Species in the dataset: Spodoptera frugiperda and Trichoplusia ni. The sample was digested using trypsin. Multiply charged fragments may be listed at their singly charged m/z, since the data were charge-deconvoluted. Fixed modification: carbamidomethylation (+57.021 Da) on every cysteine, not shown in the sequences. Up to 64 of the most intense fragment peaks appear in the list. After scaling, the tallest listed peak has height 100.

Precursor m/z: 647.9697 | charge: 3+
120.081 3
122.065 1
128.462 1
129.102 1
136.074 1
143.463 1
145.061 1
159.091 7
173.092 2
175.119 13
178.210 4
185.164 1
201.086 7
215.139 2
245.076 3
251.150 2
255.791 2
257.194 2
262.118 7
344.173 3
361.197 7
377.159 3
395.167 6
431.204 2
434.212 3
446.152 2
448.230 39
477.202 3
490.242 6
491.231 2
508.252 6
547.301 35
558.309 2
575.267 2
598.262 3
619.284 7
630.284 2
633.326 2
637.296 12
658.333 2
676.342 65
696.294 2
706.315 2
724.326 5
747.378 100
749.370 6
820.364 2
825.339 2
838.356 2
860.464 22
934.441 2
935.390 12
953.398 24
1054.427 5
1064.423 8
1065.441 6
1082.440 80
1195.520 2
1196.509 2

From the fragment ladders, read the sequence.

The precursor at m/z 647.9697, charge 3+, has a neutral mass of 1940.887 Da.

y series from the C-terminal end, starting value H2O + H+ (19.018):
y1 175.119: +156.101 = R
y2 361.197: +186.078 = W
y3 448.230: +87.033 = S
y4 547.301: +99.071 = V
y5 676.342: +129.041 = E
y6 747.378: +71.036 = A
y7 860.464: +113.086 = L/I
Remaining mass between the last y ion and MH+: 1081.43 = a gap that this step does not resolve

With a proton (1.007) as the starting point, the b ladder from the N-terminus reads:
b? 395.167: +394.160 = a gap that this step does not resolve
b? 508.252: +113.085 = L/I
b? 637.296: +129.044 = E
b? 724.326: +87.030 = S
b? 953.398: +229.072 = perhaps D + N (order unknown)
b? 1082.440: +129.042 = E
b? 1195.520: +113.080 = L/I

Combined: (394.160 Da)LES(229.072 Da)ELAEVSWR. These steps give only the mass of each gap. Mass does not tell L from I, so L stands for either.

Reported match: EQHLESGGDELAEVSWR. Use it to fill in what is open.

EQH weighs 394.160, for the gap of 394.160.
GGD weighs 229.070, for the gap of 229.072.
The peptide's calculated mass is 1940.886 Da.

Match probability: 99%
Matched peaks:
145.061,int SG
159.091,immonium W
173.092,int AE-CO
175.119,y1
201.086,int AE
245.076,int DE
251.150,int HL
344.173,y2-NH3
361.197,y2
377.159,b3-H2O
395.167,b3
431.204,y3-NH3
448.230,y3
477.202,b9²⁺
490.242,b4-H2O
491.231,b4-NH3
508.252,b4
547.301,y4
598.262,b11²⁺
619.284,b5-H2O
637.296,b5
658.333,y5-H2O
676.342,y5
706.315,b6-H2O
724.326,b6
747.378,y6
820.364,b8-H2O
860.464,y7
935.390,b9-H2O
953.398,b9
1064.423,b10-H2O
1082.440,b10
1195.520,b11